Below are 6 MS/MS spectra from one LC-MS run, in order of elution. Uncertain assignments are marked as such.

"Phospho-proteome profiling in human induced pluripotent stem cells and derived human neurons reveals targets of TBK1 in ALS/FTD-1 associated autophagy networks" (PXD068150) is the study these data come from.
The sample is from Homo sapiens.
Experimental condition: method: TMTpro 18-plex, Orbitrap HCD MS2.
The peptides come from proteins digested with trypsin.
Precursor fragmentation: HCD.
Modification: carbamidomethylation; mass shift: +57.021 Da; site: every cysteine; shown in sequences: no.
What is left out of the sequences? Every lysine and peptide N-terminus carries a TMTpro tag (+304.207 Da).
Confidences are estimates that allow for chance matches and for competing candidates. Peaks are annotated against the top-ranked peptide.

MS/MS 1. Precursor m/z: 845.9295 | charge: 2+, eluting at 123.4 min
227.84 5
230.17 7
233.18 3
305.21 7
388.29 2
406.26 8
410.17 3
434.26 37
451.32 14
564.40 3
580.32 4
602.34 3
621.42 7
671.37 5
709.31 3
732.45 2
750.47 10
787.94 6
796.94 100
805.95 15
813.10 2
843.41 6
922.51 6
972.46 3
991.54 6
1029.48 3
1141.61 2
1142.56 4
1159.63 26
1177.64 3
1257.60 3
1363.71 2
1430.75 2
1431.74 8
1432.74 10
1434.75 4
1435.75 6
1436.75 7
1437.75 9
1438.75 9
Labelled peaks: 451.32 -> y1 +K; 564.40 -> y2 +I; 621.42 -> y3 +G; 750.47 -> y4 +E; 922.51 -> y6 +GD; 1257.60 -> y9 +PAS(ph); 434.26 -> b1 +E; 602.34 -> b3 +PA; 732.45 -> y4-H2O; 991.54 -> y7-H3PO4; 1159.63 -> y9-H3PO4; 580.32 -> y9-H3PO4^2+; 671.37 -> b4-H3PO4; 843.41 -> b6-H3PO4; 972.46 -> b7-H3PO4; 1029.48 -> b8-H3PO4; 1142.56 -> b9-H3PO4; 406.26 -> a1; 796.94 -> parent-H3PO4^2+; 305.21 -> intact tag
Interpretation: EPAS(ph)GDEGIK
Estimated confidence: 99%
Modifications: phosphorylation on S4 | Calculated monoisotopic mass: 1689.8472 Da | Precursor mass error: -1.6 ppm | Source protein: Proliferation marker protein Ki-67 (MKI67, P46013) | Location: 2635-2644 | Order not shown by the fragments: P2-A3, G5-D6

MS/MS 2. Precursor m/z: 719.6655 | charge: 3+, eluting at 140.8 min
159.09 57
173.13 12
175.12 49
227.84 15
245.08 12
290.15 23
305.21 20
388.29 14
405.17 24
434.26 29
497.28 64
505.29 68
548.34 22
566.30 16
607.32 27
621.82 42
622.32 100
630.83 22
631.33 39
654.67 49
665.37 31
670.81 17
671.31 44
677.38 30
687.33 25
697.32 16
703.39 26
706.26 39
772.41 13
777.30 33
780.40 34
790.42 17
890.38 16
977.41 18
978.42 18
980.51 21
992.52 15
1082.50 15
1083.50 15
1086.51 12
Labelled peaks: 175.12 -> y1 +R; 497.28 -> y5; 434.26 -> b1 +E; 505.29 -> b2 +A; 703.39 -> b4 +PT; 790.42 -> b5 +S; 566.30 -> y6-H3PO4; 665.37 -> y7-H3PO4; 780.40 -> y8-H3PO4; 980.51 -> y10-H3PO4; 772.41 -> b5-H2O; 305.21 -> intact tag
Interpretation: EAPTSCESLDVS(ph)PPGAR
Estimated confidence: 99%
Modifications: phosphorylation on S12 | Calculated monoisotopic mass: 2155.9782 Da | Precursor mass error: -1.6 ppm | Source protein: KICSTOR complex protein SZT2 (SZT2, Q5T011) | Location: 2888-2904 | Order not shown by the fragments: P3-T4, C6-S12, P13-A16

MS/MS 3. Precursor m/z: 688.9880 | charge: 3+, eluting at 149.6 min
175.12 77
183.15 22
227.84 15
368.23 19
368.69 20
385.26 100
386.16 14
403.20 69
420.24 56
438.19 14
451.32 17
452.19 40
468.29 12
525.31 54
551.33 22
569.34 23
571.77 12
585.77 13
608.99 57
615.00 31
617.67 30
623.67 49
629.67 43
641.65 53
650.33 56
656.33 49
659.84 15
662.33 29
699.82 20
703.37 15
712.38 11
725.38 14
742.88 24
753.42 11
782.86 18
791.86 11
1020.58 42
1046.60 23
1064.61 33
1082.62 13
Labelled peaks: 175.12 -> y1 +R; 385.26 -> y3 +PI; 420.24 -> b1 +D; 368.69 -> b3^2+ +CR; 452.19 -> b4^2+ +S(ph); 585.77 -> b7^2+ +PGL; 699.82 -> b9^2+ +LD; 368.23 -> y3-NH3; 468.29 -> y4-H3PO4; 569.34 -> y5-H3PO4; 1064.61 -> y10-H3PO4; 403.20 -> b4-H3PO4^2+; 791.86 -> b11-H3PO4^2+; 656.33 -> parent-H3PO4^3+
Interpretation: DCRS(ph)PGLLDTT(ph)PIR
Estimated confidence: 90%
Competing matches: DCRS(ph)PGLLDT(ph)TPIR 10%
The site of the modification is ambiguous.
Modifications: phosphorylation on S4 and phosphorylation on T11 | Calculated monoisotopic mass: 2063.9437 Da | Precursor mass error: -0.7 ppm | Source protein: Structure-specific endonuclease subunit SLX4 (SLX4, Q8IY92) | Location: 1466-1479 | Order not shown by the fragments: C2-R3, P5-L7, L8-D9, T10-T11, P12-I13

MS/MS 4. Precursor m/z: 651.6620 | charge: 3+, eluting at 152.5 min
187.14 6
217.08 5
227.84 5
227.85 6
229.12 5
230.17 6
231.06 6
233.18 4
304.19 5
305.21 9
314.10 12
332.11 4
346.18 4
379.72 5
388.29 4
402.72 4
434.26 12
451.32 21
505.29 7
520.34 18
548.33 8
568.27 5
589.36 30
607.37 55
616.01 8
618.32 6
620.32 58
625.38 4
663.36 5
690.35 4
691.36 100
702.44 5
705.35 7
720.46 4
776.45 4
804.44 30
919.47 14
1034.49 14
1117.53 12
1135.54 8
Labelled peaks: 451.32 -> y1 +K; 618.32 -> y2 +S(ph); 705.35 -> y3 +S; 434.26 -> b1 +E; 505.29 -> b2 +A; 620.32 -> b3 +D; 691.36 -> b4 +A; 804.44 -> b5 +I; 919.47 -> b6 +D; 1034.49 -> b7 +D; 1135.54 -> b8 +T; 520.34 -> y2-H3PO4; 607.37 -> y3-H3PO4; 304.19 -> y3-H3PO4^2+; 720.46 -> y4-H3PO4; 1117.53 -> b8-H2O; 663.36 -> a4; 776.45 -> a5; 217.08 -> internal DT; 229.12 -> internal ID; 231.06 -> internal DD; 314.10 -> internal DDT-H2O; 332.11 -> internal DDT; 305.21 -> intact tag
Interpretation: EADAIDDTLSS(ph)K
Estimated confidence: 99%
Modifications: phosphorylation on S11 | Calculated monoisotopic mass: 1951.9637 Da | Precursor mass error: +0.3 ppm | Source protein: Disheveled-associated activator of morphogenesis 1 (DAAM1, Q9Y4D1) | Location: 668-679 | Order not shown by the fragments: none

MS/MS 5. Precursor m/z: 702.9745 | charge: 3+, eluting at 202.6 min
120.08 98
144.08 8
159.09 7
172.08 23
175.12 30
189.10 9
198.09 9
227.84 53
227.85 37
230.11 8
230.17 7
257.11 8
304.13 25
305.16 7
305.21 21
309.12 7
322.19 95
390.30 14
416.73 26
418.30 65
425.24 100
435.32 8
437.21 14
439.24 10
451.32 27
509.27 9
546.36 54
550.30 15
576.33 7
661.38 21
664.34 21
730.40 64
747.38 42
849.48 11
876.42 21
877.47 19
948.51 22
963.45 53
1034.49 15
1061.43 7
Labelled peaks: 175.12 -> y1 +R; 322.19 -> y2 +F; 437.21 -> y3 +D; 550.30 -> y4 +L; 664.34 -> y5 +N; 1061.43 -> y8 +SET(ph); 418.30 -> b1 +L; 546.36 -> b2 +Q; 661.38 -> b3 +D; 305.16 -> y2-NH3; 747.38 -> y6-H3PO4; 876.42 -> y7-H3PO4; 963.45 -> y8-H3PO4; 1034.49 -> y9-H3PO4; 730.40 -> b4-H3PO4; 877.47 -> b5-H3PO4; 948.51 -> b6-H3PO4; 390.30 -> a1; 120.08 -> imm F; 305.21 -> intact tag
Interpretation: LQDS(ph)FASET(ph)NLDFR
Estimated confidence: 99%
Modifications: phosphorylation on S4 and phosphorylation on T9 | Calculated monoisotopic mass: 2105.9033 Da | Precursor mass error: -0.8 ppm | Source protein: Nuclear pore complex protein Nup205 (NUP205, Q92621) | Location: 1936-1949 | Order not shown by the fragments: S4-A6, S7-T9

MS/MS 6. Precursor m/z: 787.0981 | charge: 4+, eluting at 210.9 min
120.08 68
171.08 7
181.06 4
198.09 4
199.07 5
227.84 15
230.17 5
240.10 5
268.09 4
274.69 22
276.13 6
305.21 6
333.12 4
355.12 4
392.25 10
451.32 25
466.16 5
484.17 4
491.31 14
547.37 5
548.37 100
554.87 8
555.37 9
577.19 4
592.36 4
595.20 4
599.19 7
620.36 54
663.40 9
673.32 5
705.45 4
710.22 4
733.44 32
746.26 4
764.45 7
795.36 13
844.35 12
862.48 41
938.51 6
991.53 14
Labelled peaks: 451.32 -> y1 +K; 548.37 -> y2 +P; 274.69 -> y2^2+; 663.40 -> y3 +D; 764.45 -> y4 +T; 938.51 -> y6 +SS; 392.25 -> b1 +S; 491.31 -> b2 +V; 620.36 -> b3 +E; 733.44 -> b4 +L; 862.48 -> b5 +E; 991.53 -> b6 +E; 592.36 -> a3; 705.45 -> a4; 276.13 -> internal FQ; 120.08 -> imm F; 305.21 -> intact tag
Interpretation: SVELEES(ph)S(ph)TDEDFFQSSTDPK
Estimated confidence: 50%
Competing matches: SVELEESS(ph)T(ph)DEDFFQSSTDPK 25%; SVELEES(ph)ST(ph)DEDFFQSSTDPK 20%
The site of the modification is ambiguous.
Source protein: Serine/threonine-protein kinase LMTK2 (LMTK2, Q8IWU2) | Location: 594-614